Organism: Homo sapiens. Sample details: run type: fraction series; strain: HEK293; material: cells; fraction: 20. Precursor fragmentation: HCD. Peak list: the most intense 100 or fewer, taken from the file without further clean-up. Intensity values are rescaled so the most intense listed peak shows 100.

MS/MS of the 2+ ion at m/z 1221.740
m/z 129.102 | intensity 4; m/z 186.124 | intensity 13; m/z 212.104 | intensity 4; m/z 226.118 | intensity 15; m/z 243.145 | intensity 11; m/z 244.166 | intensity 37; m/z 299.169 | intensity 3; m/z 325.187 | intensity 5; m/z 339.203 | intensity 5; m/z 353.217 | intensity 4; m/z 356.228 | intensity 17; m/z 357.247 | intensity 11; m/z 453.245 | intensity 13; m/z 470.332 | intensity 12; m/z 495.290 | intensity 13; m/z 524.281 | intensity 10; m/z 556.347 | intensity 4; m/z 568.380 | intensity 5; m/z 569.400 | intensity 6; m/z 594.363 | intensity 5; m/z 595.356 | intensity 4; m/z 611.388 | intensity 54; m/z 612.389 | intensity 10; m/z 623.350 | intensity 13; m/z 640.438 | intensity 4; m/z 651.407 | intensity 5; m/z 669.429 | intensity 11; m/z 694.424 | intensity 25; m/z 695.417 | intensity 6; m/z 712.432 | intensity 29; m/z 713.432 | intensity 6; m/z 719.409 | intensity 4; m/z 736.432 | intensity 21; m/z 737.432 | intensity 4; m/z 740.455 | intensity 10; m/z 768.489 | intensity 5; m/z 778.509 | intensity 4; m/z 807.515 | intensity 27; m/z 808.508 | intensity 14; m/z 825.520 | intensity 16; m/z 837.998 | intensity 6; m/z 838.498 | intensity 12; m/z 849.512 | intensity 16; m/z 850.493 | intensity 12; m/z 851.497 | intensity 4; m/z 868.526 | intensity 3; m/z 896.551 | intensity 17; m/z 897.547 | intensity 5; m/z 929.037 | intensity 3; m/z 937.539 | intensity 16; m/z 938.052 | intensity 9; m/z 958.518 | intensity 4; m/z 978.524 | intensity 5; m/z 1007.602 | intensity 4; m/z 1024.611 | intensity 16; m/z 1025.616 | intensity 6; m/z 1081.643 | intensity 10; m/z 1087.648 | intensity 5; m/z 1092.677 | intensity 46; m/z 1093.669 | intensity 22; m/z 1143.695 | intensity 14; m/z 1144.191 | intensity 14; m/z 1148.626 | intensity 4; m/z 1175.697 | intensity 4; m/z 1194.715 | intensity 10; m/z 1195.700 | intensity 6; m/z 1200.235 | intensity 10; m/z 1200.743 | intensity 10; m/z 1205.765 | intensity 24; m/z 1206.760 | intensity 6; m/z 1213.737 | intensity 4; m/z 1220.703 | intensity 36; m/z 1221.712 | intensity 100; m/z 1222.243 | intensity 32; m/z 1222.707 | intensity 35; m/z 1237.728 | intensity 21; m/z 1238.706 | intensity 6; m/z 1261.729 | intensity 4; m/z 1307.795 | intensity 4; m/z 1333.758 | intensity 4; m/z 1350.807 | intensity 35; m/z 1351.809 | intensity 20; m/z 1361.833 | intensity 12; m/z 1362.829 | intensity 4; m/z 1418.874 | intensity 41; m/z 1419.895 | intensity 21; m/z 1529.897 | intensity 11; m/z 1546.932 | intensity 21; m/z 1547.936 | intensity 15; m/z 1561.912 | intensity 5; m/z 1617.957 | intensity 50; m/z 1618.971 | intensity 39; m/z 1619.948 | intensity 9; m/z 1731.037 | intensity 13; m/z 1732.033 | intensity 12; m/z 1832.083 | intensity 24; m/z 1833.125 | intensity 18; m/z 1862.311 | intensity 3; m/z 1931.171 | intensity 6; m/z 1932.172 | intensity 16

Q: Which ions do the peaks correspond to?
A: 611.388: b(6), 1617.957: y(16), 1092.677: y(10), 1418.874: y(14), 1618.971: y(16) 13C, 244.166: y(2), 1350.807: b(14), 712.432: b(7), 807.515: b(8)-18, 694.424: b(7)-18, 1832.083: y(18), 1205.765: y(11), 1546.932: y(15), 1237.728: b(13), 1351.809: b(14) 13C, 896.551: b(9), 1024.611: b(10), 937.539: b(19)^2+, 825.520: b(8), 1547.936: y(15) 13C, 495.290: b(5)-17, 623.350: int. PNIQAV, 453.245: int. PNIQ, 1731.037: y(17), 1732.033: y(17) 13C, 1361.833: y(13), 470.332: y(4), 1529.897: y(15)-17, 357.247: y(3), 612.389: b(6) 13C, 524.281: int. PNIQA, 1081.643: b(11), 569.400: y(5), 713.432: b(7) 13C, 1206.760: y(11) 13C, 695.417: b(7)-17, 1025.616: b(10) 13C, 1931.171: y(19), 837.998: b(17)^2+, 768.489: y(7), 325.187: int. LPN, 1561.912: b(16), 594.363: b(6)-17, 897.547: b(9) 13C, 212.104: int. PN, 1007.602: b(10)-17, 640.438: y(6), 1362.829: y(13) 13C, 129.102: y(1)-18, 929.037: b(19)-17^2+, 299.169: int. QAV

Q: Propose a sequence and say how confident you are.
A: (carb)-KLLGGVTIAQGGVLPNIQAVLLPK
Conf.: highly likely, 95%